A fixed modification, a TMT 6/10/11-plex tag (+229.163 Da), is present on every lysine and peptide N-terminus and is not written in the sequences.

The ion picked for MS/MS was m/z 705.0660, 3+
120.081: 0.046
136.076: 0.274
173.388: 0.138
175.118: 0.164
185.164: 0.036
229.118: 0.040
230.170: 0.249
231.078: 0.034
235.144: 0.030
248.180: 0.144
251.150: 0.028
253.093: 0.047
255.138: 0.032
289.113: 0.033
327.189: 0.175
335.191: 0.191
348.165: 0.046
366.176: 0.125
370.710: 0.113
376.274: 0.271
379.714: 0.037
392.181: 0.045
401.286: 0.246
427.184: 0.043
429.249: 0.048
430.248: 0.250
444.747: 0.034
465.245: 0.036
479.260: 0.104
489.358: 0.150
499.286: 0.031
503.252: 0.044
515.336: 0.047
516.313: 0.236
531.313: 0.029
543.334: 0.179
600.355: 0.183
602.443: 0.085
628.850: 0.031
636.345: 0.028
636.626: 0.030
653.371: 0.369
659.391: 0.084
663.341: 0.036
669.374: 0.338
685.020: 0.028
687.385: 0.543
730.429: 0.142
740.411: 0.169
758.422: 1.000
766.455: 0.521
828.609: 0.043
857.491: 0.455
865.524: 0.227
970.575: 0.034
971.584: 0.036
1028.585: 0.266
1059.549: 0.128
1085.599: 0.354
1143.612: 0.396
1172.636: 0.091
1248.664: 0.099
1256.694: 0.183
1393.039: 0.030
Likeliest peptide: AEIGSAVLDYVLHDIIR 0.99
Modified residues: only the fixed ones; Monoisotopic mass: 2112.1782 Da; Mass error: -1.0 ppm; Share of listed intensity explained: 80%; Bonds covered: 14 of 16; Neutral mass: 2112.176 Da
Annotation: imm. Y (136.08), y1 (175.12), internal LD (229.12), intact tag (230.17), internal LH (251.15), internal HD (253.09), y5²⁺ (327.19), internal LHD (366.18), internal LDY (392.18), y3 (401.29), b2 (430.25), internal VLHD (465.25), internal LHDI (479.26), y4-NH3 (499.29), a3 (515.34), y4 (516.31), b3 (543.33), b4 (600.36), y10²⁺ (628.85), y5-NH3 (636.35), y5 (653.37), a5 (659.39), b5-H2O (669.37), b5 (687.39), a6 (730.43), b6-H2O (740.41), b6 (758.42), y6 (766.46), b7 (857.49), y7 (865.52), b8 (970.58), b8 iso1 (971.58), y8 (1028.59), b9 (1085.60), y9 (1143.61), b10 (1248.66), y10 (1256.69)

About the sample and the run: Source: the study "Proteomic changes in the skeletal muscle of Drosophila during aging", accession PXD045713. Species of origin: Drosophila melanogaster. Experimental condition: run type: fraction series; strain: w1118; material: thorax (skeletal muscle), male; mixed conditions: age 1 week and 8 weeks; fraction: 8. enzyme=trypsin. Data were collected with HCD fragmentation on Orbitrap Fusion.